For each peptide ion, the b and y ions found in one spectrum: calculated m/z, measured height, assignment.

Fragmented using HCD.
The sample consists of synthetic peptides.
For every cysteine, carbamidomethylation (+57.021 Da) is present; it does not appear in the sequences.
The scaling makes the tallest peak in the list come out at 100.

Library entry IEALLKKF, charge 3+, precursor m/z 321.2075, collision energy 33
> 166.086/36 = y1
> 243.134/13 = b2
> 294.181/100 = y2
> 314.171/25 = b3
> 324.726/16 = y5^2
> 360.244/5 = y6^2
> 422.276/54 = y3
> 535.360/35 = y4
> 648.444/7 = y5
> 719.481/3 = y6

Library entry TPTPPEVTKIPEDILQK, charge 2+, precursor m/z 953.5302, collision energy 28
> 199.108/6 = b2
> 275.171/6 = y2
> 388.255/6 = y3
> 501.340/9 = y4
> 722.372/6 = b7
> 803.956/100 = y14^2
> 842.462/19 = y7
> 854.480/19 = y15^2
> 880.477/6 = b16^2
> 955.546/6 = y8
> 1064.599/9 = b10
> 1184.688/6 = y10
> 1509.852/3 = y13
> 1606.905/3 = y14

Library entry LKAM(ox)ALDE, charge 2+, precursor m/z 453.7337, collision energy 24
> 148.060/68 = y1
> 242.186/19 = b2
> 263.087/100 = y2
> 376.171/7 = y3
> 380.207/24 = b7^2
> 447.209/12 = y4
> 460.259/19 = b4
> 531.296/23 = b5
> 644.380/76 = b6
> 665.281/12 = y6
> 759.407/92 = b7
> 793.376/11 = y7